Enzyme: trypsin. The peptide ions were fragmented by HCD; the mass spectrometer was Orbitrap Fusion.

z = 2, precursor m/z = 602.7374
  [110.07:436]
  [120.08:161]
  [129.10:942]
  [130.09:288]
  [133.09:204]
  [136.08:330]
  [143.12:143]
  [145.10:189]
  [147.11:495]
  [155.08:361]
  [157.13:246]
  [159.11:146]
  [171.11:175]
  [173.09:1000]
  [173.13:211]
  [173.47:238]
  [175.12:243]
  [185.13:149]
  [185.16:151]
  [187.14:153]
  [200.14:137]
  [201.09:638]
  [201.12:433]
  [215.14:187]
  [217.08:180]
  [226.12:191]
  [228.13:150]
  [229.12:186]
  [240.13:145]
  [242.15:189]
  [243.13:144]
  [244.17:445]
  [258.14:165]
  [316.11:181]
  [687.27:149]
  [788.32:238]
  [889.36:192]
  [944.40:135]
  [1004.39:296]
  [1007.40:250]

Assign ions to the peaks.
147.11: y1 +K; 687.27: y5; 788.32: y6 +T; 889.36: y7 +T; 1004.39: y8 +D; 201.09: b2 +AE; 316.11: b3 +D; 129.10: y1-H2O; 130.09: y1-NH3; 173.09: a2; 136.08: imm(Y)

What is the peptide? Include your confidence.
AEDTTDDM(ox)YK, firm, 99%

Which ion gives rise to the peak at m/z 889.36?
m/z 889.36: y7, the last 7 residues (TTDDMYK), charge 1+.